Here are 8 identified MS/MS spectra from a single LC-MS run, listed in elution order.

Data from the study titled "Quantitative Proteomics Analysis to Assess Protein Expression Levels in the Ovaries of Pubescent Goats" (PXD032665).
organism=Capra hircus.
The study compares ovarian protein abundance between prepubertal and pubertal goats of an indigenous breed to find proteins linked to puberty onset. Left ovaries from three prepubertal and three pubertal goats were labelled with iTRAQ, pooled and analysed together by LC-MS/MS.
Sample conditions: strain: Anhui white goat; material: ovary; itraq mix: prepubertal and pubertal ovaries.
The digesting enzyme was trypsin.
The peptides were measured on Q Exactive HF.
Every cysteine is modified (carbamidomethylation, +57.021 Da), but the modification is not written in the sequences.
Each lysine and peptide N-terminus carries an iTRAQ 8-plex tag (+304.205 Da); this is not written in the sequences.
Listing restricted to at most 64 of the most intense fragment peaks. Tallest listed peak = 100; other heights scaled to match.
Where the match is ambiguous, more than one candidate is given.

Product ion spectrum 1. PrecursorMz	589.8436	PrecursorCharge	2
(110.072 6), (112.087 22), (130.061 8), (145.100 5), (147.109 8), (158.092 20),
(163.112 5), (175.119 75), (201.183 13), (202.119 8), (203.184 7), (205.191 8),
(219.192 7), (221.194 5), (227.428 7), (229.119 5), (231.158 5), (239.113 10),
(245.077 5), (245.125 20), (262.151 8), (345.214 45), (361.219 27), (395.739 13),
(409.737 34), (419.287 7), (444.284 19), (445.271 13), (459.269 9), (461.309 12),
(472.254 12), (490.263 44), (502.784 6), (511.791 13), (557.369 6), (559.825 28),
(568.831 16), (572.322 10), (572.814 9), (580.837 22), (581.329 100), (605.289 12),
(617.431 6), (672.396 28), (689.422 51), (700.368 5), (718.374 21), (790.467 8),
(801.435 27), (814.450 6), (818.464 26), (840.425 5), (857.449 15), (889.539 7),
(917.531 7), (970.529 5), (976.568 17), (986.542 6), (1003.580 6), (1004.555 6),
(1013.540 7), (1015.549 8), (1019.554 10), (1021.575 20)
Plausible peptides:
1) RLDEVSR	very strong
Mass error: +0.4 ppm
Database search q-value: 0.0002
Neutral mass: 1177.673 Da
Assigned peaks:
* 112.087 = immonium R-17
* 158.092 = y1-17
* 175.119 = y1
* 229.119 = internal-LD
* 245.077 = internal-DE
* 245.125 = y2-17
* 262.151 = y2
* 361.219 = y3
* 409.737 = b4(2+)
* 459.269 = b5(2+)
* 461.309 = b1
* 472.254 = y4-18
* 490.263 = y4
* 502.784 = b6(2+)
* 557.369 = b2-17
* 580.837 = p-18(2+)
* 581.329 = p-17(2+)
* 605.289 = y5
* 672.396 = b3-17
* 689.422 = b3
* 700.368 = y6-18
* 718.374 = y6
* 790.467 = a4
* 801.435 = b4-17
* 818.464 = b4
* 889.539 = a5
* 917.531 = b5
* 976.568 = a6
* 986.542 = b6-18
* 1004.555 = b6

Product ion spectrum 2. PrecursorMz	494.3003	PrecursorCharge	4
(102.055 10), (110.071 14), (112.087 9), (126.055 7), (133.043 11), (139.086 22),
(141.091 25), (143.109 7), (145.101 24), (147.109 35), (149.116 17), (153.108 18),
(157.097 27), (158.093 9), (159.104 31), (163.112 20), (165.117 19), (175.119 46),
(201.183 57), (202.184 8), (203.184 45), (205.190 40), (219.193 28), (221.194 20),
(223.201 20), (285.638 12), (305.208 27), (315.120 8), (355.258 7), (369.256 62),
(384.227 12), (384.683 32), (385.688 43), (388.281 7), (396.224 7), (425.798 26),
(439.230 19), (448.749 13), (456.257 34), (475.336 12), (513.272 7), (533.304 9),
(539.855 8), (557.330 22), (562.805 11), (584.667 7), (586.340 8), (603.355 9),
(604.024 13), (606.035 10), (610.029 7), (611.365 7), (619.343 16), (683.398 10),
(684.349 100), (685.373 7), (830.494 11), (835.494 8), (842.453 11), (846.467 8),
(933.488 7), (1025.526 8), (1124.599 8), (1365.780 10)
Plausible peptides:
1) KLVEECKR	very strong
Mass error: -7.0 ppm
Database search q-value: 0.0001
Neutral mass: 1973.172 Da
Assigned peaks:
* 102.055 = immonium E
* 112.087 = immonium R-17
* 133.043 = immonium C(cam)
* 158.093 = y1-17
* 175.119 = y1
* 369.256 = b1(2+)
* 384.227 = y3(2+)
* 425.798 = b2(2+)
* 448.749 = y4(2+)
* 475.336 = b3(2+)
* 513.272 = y5(2+)
* 539.855 = b4(2+)
* 562.805 = y6(2+)
* 619.343 = y7(2+)
* 1025.526 = y5
* 1124.599 = y6

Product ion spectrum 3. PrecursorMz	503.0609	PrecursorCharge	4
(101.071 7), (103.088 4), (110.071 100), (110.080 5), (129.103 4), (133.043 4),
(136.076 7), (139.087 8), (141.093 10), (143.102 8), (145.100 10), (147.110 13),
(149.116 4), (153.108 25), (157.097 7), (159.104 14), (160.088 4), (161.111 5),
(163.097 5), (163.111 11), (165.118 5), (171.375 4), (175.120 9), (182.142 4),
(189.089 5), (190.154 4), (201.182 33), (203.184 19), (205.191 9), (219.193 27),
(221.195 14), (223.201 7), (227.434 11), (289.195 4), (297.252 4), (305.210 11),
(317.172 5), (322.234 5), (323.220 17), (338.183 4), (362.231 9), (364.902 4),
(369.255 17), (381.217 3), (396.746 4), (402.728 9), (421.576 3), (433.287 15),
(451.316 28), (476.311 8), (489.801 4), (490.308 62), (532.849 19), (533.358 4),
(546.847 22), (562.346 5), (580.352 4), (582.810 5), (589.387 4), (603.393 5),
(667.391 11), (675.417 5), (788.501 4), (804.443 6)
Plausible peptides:
1) KQNLLHSEK	very strong
Mass error: -2.6 ppm
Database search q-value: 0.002
Neutral mass: 2008.214 Da
Assigned peaks:
* 101.071 = immonium Q
* 110.071 = immonium H
* 305.210 = tag ion
* 338.183 = internal-LHS
* 369.255 = b1(2+)
* 402.728 = y4(2+)
* 433.287 = b2(2+)
* 451.316 = y1
* 490.308 = b3(2+)
* 546.847 = b4(2+)
* 562.346 = y2-18
* 580.352 = y2
* 603.393 = b5(2+)
* 667.391 = y3
* 804.443 = y4

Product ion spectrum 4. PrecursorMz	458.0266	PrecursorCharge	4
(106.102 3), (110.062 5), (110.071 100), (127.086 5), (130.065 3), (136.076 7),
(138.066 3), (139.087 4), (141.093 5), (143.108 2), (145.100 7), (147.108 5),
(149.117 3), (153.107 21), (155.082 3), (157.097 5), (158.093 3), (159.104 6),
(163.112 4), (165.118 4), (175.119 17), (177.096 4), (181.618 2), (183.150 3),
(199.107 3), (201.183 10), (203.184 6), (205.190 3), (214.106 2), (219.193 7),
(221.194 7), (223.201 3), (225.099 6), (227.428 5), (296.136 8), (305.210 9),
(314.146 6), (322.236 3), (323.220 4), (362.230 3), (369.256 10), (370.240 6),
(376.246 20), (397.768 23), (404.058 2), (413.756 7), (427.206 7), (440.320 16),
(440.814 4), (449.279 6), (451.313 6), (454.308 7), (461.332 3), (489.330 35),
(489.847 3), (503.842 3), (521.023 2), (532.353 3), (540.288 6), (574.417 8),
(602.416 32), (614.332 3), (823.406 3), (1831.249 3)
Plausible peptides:
1) KGLVGPELHDR	very strong
Mass error: -0.4 ppm
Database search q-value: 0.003
Neutral mass: 1828.077 Da
Assigned peaks:
* 110.071 = immonium H
* 158.093 = y1-17
* 175.119 = y1
* 214.106 = y3(2+)
* 305.210 = tag ion
* 369.256 = b1(2+)
* 397.768 = b2(2+)
* 427.206 = y3
* 454.308 = b3(2+)
* 503.842 = b4(2+)
* 532.353 = b5(2+)
* 540.288 = y4
* 823.406 = y7

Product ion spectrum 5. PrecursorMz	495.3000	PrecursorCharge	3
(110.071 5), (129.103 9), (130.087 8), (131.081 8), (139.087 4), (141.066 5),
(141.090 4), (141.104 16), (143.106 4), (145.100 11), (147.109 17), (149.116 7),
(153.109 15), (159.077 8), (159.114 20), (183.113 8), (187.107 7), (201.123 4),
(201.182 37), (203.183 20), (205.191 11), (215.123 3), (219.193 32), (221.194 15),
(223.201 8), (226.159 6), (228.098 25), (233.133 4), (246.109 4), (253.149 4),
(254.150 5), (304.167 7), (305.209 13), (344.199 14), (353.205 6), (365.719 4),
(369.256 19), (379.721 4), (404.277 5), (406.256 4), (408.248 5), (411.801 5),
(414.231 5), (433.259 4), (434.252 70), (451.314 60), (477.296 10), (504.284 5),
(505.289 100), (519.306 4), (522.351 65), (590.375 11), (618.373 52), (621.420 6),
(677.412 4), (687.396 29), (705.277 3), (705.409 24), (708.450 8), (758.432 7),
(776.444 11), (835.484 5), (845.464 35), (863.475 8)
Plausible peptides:
1) EALSASVAK	very strong
Mass error: -5.8 ppm
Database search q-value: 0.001
Neutral mass: 1482.878 Da
Assigned peaks:
* 131.081 = internal-SA-28
* 141.066 = internal-SA-18
* 159.077 = internal-SA
* 183.113 = internal-LS-18
* 187.107 = internal-SV
* 201.123 = internal-LS
* 226.159 = y1(2+)
* 305.209 = tag ion
* 406.256 = a1
* 434.252 = b1
* 451.314 = y1
* 477.296 = a2
* 505.289 = b2
* 522.351 = y2
* 590.375 = a3
* 618.373 = b3
* 621.420 = y3
* 677.412 = a4
* 687.396 = b4-18
* 705.409 = b4
* 708.450 = y4
* 758.432 = b5-18
* 776.444 = b5
* 845.464 = b6-18
* 863.475 = b6

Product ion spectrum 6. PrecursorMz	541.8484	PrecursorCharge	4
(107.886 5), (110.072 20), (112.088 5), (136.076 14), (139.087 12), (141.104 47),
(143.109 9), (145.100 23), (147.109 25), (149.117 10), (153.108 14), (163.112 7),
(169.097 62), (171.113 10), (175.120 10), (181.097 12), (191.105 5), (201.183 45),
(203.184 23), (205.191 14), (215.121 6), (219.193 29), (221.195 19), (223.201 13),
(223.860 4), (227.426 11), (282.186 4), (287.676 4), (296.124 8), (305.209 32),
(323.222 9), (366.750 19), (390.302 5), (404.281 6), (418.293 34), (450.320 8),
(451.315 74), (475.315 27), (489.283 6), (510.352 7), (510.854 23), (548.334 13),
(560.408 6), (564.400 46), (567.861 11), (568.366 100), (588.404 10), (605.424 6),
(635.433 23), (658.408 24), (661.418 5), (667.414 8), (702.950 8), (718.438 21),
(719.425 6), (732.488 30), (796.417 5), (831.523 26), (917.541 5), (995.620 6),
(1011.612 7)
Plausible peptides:
1) IGLKDPTVPAIK	very strong
Mass error: -5.3 ppm
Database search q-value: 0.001
Neutral mass: 2163.364 Da
Assigned peaks:
* 305.209 = tag ion
* 366.750 = y4(2+)
* 390.302 = a1
* 418.293 = b1
* 451.315 = y1
* 475.315 = b2
* 510.854 = b4(2+)
* 560.408 = a3
* 564.400 = y2
* 568.366 = b5(2+)
* 588.404 = b3
* 635.433 = y3
* 658.408 = b7-18(2+)
* 661.418 = internal-LKD
* 667.414 = b7(2+)
* 718.438 = internal-GLKD
* 732.488 = y4

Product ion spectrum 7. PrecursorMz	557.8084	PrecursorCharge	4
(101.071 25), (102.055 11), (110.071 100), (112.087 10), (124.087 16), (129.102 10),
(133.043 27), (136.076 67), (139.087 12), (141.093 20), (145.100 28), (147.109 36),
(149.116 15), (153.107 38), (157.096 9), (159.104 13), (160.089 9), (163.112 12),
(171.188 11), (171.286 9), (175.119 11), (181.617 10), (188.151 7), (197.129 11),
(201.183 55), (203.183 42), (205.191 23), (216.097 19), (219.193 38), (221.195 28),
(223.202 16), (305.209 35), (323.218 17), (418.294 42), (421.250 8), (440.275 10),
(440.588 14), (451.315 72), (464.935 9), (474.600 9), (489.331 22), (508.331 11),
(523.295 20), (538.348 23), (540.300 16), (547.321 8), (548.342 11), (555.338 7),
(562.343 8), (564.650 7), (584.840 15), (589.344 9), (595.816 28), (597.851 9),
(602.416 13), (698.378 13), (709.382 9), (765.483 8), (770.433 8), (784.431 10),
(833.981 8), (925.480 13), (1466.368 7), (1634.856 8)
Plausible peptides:
1) IALYCHQLNICSK	very strong
Mass error: -1.0 ppm
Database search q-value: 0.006
Neutral mass: 2227.204 Da
Assigned peaks:
* 101.071 = immonium Q
* 110.071 = immonium H
* 133.043 = immonium C(cam)
* 136.076 = immonium Y
* 305.209 = tag ion
* 418.294 = b1
* 451.315 = y1
* 489.331 = b2
* 538.348 = y2
* 595.816 = b7(2+)
* 602.416 = b3
* 698.378 = y3
* 709.382 = b9(2+)
* 765.483 = b4

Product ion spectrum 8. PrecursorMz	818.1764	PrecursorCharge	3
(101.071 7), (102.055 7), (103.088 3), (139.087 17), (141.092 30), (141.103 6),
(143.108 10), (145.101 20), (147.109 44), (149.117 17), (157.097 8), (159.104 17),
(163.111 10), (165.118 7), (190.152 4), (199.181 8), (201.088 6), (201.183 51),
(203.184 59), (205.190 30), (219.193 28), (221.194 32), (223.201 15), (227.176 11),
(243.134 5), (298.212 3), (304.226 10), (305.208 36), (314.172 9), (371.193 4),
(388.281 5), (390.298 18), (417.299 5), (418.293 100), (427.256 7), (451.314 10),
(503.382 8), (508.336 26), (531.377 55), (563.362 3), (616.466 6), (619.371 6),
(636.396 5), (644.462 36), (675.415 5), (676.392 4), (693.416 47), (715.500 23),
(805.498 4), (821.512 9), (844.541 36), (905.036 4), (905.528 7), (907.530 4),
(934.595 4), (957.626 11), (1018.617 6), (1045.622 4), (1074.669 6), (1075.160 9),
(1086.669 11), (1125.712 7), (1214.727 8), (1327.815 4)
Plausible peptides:
1) ILLAELEQLKGQGK	very strong
Mass error: -4.8 ppm
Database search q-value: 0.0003
Neutral mass: 2451.507 Da
Assigned peaks:
* 101.071 = immonium Q
* 102.055 = immonium E
* 199.181 = internal-LL-28
* 201.088 = internal-AE
* 227.176 = internal-LL
* 243.134 = internal-EL
* 298.212 = internal-LLA
* 314.172 = internal-LAE
* 371.193 = internal-LEQ
* 390.298 = a1
* 418.293 = b1
* 427.256 = internal-LLAE
* 451.314 = y1
* 503.382 = a2
* 508.336 = y2
* 531.377 = b2
* 563.362 = y5(2+)
* 616.466 = a3
* 619.371 = y3-17
* 636.396 = y3
* 644.462 = b3
* 675.415 = y7-17(2+)
* 676.392 = y4-17
* 693.416 = y4
* 715.500 = b4
* 844.541 = b5
* 905.036 = y11(2+)
* 957.626 = b6
* 1086.669 = b7
* 1125.712 = y5
* 1214.727 = b8
* 1327.815 = b9